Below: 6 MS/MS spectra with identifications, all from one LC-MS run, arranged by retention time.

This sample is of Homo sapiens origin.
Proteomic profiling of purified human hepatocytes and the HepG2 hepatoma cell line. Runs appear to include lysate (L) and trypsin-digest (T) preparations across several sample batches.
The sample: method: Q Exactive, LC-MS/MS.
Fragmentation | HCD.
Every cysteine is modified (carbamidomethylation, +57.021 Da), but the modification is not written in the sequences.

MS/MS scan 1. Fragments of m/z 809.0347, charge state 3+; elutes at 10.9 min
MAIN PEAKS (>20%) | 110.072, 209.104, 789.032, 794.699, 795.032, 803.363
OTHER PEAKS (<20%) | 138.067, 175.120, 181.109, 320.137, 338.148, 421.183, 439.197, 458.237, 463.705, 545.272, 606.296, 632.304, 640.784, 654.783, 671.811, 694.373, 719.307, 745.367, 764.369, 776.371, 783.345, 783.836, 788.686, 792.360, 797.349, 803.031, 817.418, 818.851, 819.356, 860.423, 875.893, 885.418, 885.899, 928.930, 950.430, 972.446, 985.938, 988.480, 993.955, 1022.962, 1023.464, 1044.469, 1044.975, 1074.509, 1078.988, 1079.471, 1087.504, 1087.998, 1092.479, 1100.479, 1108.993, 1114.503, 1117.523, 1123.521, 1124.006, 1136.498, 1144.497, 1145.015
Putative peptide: HAETSSGGQAASSHEQ[Deamidated]ARSSPGER (probable); alternatively HAETSSGGQAASSHEQAR[Deamidated]SSPGER (unlikely)
Calculated mass: 2424.0650 Da; Share of listed intensity explained: 44%; Stretches of unproven order: S6-A10, A11-H14, P21-E23
Marked peaks under the best match: 209.104 b2, 110.072 imm. H, 803.363 precursor-NH3³⁺, 632.304 y6, 181.109 a2, 320.137 b3-H2O, 1108.993 y22²⁺, 175.120 y1, 458.237 y4, 545.272 y5, 1100.479 y22-NH3²⁺, 1044.975 y21²⁺ 13C, 803.031 precursor-H2O³⁺, 783.836 b16²⁺, 719.307 b15²⁺, 463.705 b10²⁺, 988.480 y9, 439.197 b4, 1044.469 y21²⁺, 1117.523 y10, 819.356 b17²⁺, 338.148 b3, 1144.497 y23²⁺, 654.783 b14²⁺, 993.955 y20²⁺, 421.183 b4-H2O, 950.430 y19²⁺

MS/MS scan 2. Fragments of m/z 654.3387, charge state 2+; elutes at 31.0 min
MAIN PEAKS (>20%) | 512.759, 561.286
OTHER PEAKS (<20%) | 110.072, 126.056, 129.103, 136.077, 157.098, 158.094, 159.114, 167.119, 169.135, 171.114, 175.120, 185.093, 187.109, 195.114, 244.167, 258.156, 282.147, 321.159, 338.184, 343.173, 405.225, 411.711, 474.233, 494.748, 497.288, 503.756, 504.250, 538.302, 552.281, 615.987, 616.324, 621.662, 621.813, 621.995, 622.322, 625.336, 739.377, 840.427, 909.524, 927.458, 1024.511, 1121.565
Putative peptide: SVPPSTNSTVYR (confident)
Calculated mass: 1306.6517 Da; Share of listed intensity explained: 80%; Stretches of unproven order: S1-V2, T9-V10
Marked peaks: 561.286 y10²⁺, 512.759 y9²⁺, 1024.511 y9, 927.458 y8, 175.120 y1, 159.114 a2, 840.427 y7, 739.377 y6, 1121.565 y10, 552.281 y10-H2O²⁺, 185.093 int. PS, 195.114 int. PP, 625.336 y5, 157.098 int. PS-CO, 187.109 b2, 136.077 imm. Y, 504.250 y9-NH3²⁺, 503.756 y9-H2O²⁺, 158.094 y1-NH3, 282.147 int. PPS, 321.159 y2-NH3, 538.302 y4, 411.711 y7-H2O²⁺, 167.119 int. PP-CO, 338.184 y2

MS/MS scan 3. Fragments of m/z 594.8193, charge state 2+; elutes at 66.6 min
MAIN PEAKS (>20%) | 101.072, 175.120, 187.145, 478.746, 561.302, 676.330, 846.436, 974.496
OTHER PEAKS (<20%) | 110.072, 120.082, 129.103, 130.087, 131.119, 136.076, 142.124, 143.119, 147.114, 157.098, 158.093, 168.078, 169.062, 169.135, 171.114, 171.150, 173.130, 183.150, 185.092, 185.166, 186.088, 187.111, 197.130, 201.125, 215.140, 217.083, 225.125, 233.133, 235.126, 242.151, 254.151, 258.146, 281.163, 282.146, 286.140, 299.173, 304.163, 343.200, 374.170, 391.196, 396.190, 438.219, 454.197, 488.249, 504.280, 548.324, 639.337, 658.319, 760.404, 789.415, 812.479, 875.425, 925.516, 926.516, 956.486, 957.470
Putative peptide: TIQGLDGLSER (confident)
Calculated mass: 1187.6146 Da; Share of listed intensity explained: 74%; Stretches of unproven order: T1-I2
Marked peaks: 187.145 a2, 561.302 y5, 846.436 y8, 478.746 y9-H2O²⁺, 101.072 imm. Q, 974.496 y9, 676.330 y6, 175.120 y1, 957.470 y9-NH3, 391.196 y3, 215.140 b2, 173.130 int. LS-CO, 789.415 y7, 186.088 int. QG, 956.486 y9-H2O, 242.151 int. IQ, 197.130 b2-H2O, 143.119 int. GL-CO, 158.093 y1-NH3, 504.280 y4, 299.173 int. IQG, 201.125 int. LS, 304.163 y2, 343.200 b3, 374.170 y3-NH3, 286.140 int. GLD, 217.083 int. SE, 258.146 int. GLS, 171.114 int. GL, 658.319 y6-H2O

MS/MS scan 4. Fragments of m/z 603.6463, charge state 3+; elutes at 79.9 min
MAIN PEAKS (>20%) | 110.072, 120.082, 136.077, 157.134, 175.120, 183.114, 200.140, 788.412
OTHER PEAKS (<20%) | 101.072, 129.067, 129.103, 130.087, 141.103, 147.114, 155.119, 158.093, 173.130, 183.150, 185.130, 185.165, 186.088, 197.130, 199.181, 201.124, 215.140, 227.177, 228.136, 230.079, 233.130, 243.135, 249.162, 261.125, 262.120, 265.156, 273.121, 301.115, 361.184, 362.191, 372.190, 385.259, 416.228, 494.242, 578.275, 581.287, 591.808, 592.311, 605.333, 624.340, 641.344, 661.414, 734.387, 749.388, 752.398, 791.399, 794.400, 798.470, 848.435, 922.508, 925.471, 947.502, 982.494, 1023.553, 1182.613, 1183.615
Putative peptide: NIN[Deamidated]GGAVSLGHPIGMSGAR (confident)
Calculated mass: 1807.8999 Da; Share of listed intensity explained: 43%; Stretches of unproven order: N1-I2, N3-A6, S8-L9, P12-I13, G14-A18
Marked peaks: 200.140 a2, 788.412 y8, 110.072 imm. H, 175.120 y1, 982.494 y10, 791.399 y17²⁺, 228.136 b2, 301.115 int. N[Deamidated]GGA, 578.275 y6, 1183.615 y12 13C, 186.088 int. GGA, 1182.613 y12, 925.471 y9, 230.079 int. N[Deamidated]GG, 592.311 y12²⁺ 13C, 591.808 y12²⁺, 158.093 y1-NH3, 641.344 y13²⁺

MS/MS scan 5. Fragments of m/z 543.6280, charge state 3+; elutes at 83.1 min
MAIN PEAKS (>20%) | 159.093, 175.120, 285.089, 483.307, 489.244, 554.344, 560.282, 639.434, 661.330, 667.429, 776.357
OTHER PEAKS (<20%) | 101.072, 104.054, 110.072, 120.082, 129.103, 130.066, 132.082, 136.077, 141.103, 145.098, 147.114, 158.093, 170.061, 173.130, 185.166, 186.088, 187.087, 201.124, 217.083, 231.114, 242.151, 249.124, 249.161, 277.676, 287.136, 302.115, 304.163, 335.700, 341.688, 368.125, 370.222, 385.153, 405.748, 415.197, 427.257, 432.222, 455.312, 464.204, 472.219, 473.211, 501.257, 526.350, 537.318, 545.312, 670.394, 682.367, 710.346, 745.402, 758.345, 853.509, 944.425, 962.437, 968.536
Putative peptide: RVNLAIWDTAGQER (probable)
Calculated mass: 1627.8431 Da; Share of listed intensity explained: 74%; Stretches of unproven order: R1-N3
Marked peaks: 159.093 imm. W, 667.429 b6, 554.344 b5, 489.244 y4, 639.434 a6, 661.330 y6, 776.357 y7, 560.282 y5, 175.120 y1, 483.307 b4, 526.350 a5, 962.437 y8, 758.345 y7-H2O, 302.115 int. WD, 120.082 b2-NH3²⁺, 370.222 b3, 968.536 b8, 455.312 a4, 944.425 y8-H2O, 217.083 int. DT, 853.509 b7, 158.093 y1-NH3, 432.222 y3, 473.211 y8-NH3²⁺, 287.136 y2-NH3, 277.676 b5²⁺, 427.257 b7²⁺, 304.163 y2, 186.088 int. GQ, 415.197 y3-NH3, 537.318 b5-NH3, 101.072 imm. Q, 472.219 y4-NH3

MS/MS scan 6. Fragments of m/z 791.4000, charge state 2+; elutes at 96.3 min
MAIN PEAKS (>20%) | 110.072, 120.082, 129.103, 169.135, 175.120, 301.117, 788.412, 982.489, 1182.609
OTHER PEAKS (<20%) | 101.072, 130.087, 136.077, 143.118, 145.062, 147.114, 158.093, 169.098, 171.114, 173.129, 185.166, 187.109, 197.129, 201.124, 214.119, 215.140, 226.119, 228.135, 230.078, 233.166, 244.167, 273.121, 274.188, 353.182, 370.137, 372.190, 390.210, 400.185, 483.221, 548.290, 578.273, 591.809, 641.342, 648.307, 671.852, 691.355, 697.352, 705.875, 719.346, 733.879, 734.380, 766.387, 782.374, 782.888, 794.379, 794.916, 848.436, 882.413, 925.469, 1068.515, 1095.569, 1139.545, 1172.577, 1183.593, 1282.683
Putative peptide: N[Deamidated]GGAVSLGHPIGMSGAR (confident)
Calculated mass: 1580.7729 Da; Share of listed intensity explained: 62%; Stretches of unproven order: G12-M13, S14-A16
Marked peaks: 788.412 y8, 982.489 y10, 175.120 y1, 301.117 b4, 110.072 imm. H, 1182.609 y12, 578.273 y6, 794.379 b9, 230.078 b3, 925.469 y9, 734.380 y16²⁺ 13C, 591.809 y12²⁺, 173.129 int. SL-CO, 641.342 y13²⁺, 733.879 y16²⁺, 390.210 y4, 201.124 int. SL, 273.121 a4, 400.185 b5, 548.290 y11²⁺, 372.190 a5, 1095.569 y11, 766.387 a9, 228.135 int. GAV, 171.114 int. AV, 782.888 precursor-NH3²⁺, 158.093 y1-NH3, 169.098 int. VS-H2O, 145.062 a2, 143.118 int. AV-CO, 187.109 int. VS, 691.355 y7